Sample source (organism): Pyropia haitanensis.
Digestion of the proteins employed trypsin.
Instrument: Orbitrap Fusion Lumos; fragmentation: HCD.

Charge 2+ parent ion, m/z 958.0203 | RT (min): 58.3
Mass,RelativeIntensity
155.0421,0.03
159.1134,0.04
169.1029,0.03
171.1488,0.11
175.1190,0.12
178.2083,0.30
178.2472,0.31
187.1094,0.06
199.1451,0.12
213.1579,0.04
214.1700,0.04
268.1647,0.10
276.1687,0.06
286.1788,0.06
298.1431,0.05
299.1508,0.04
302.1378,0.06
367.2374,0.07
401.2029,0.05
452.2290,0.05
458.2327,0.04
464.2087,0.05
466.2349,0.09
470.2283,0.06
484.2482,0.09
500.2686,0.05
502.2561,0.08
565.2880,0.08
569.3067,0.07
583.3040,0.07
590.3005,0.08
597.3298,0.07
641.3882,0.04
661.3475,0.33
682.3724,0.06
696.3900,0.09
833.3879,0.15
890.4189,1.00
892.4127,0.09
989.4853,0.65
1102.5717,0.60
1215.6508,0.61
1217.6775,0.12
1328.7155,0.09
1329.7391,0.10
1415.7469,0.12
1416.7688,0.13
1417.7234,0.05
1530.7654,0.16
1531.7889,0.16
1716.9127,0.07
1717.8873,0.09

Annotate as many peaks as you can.
y9 at 890.42; y10 at 989.49; y12 at 1215.65; y11 at 1102.57; y15 at 1530.77; y8 at 833.39; y1 at 175.12; b2 at 199.15; y14 at 1415.75; a2 at 171.15; b3-H2O at 268.16; y13 at 1328.72; y5 at 590.30; y17 at 1716.91; b4-H2O at 367.24; b7-H2O at 682.37; int SVD at 302.14; int VS at 187.11; y2 at 276.17; b3 at 286.18; b5 at 500.27; int VSVD at 401.20; int VS-CO at 159.11

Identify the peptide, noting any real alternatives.
VVSVDSILLVGGADAGWTR
Confidence: 99%

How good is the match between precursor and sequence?
The expected m/z is 958.0178, making the error +2.6 ppm.

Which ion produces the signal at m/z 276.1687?
m/z 276.1687 corresponds to y2, i.e. the last 2 residues (TR), charge 1+.